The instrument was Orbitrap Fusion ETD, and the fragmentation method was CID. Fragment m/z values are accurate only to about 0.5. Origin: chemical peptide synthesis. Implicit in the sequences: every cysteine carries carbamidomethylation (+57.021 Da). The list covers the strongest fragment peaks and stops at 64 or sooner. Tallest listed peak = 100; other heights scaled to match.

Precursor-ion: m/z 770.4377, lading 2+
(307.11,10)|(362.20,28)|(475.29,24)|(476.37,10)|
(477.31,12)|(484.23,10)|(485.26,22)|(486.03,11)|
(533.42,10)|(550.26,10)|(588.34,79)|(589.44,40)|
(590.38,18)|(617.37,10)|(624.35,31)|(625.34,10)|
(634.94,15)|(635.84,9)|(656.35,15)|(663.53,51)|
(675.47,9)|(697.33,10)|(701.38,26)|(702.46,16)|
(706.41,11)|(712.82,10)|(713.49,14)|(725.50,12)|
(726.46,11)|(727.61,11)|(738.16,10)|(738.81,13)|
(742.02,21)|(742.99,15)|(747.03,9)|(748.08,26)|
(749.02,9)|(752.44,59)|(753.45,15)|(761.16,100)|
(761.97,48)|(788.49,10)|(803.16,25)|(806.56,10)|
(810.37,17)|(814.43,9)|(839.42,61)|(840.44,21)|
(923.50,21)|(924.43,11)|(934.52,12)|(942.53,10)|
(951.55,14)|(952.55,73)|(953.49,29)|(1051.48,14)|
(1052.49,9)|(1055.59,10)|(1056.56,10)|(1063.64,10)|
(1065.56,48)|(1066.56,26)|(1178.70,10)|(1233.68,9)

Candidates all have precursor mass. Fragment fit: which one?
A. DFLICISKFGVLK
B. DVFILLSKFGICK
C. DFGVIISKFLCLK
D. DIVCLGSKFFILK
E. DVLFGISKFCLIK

Choice B, DVFILLSKFGICK. Number of matched b and y ions: 4 for A, 22 for B, 3 for C, 4 for D and 6 for E.

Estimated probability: 0.99
Peaks accounted for: 307.11 -> y2 +CK, 477.31 -> y4 +GI, 624.35 -> y5 +F, 752.44 -> y6 +K, 839.42 -> y7 +S, 952.55 -> y8 +L, 1065.56 -> y9 +L, 533.42 -> y9^2+, 1178.70 -> y10 +I, 663.53 -> y11^2+ +F, 362.20 -> b3 +DVF, 475.29 -> b4 +I, 588.34 -> b5 +L, 701.38 -> b6 +L, 788.49 -> b7 +S, 1063.64 -> b9 +KF, 1233.68 -> b11 +GI, 934.52 -> y8-H2O, 761.16 -> prec-H2O^2+, 476.37 -> b4 isotope, 589.44 -> b5 isotope, 625.34 -> y5 isotope, 753.45 -> y6 isotope, 840.44 -> y7 isotope, 953.49 -> y8 isotope, 1066.56 -> y9 isotope